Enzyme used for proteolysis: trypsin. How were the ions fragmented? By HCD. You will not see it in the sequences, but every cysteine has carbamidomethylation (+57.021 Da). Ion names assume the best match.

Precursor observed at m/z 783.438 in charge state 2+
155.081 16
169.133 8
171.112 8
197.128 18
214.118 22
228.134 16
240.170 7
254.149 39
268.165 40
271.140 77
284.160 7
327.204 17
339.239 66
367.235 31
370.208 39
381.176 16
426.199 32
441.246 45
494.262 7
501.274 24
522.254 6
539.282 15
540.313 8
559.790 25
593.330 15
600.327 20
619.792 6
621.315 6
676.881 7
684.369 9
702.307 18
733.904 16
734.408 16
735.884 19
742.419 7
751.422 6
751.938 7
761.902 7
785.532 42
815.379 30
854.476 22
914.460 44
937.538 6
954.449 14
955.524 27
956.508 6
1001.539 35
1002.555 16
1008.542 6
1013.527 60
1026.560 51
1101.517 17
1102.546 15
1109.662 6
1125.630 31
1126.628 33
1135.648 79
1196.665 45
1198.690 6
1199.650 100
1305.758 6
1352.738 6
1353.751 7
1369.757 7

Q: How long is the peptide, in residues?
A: 16 residues in total.

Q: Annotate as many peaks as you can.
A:
684.369,y6
854.476,y8
955.524,y9
1026.560,y10
1125.630,y11
1196.665,y12
676.881,y14++
214.118,b2
271.140,b3
370.208,b4
441.246,b5
540.313,b6
1008.542,y10-H2O
501.274,b11-H2O++
228.134,int(GVA)
327.204,int(VGVA)
1126.628,y11 M+1

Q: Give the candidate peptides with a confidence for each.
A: (carb)-AVGVAVATGLHTELGK (0.99)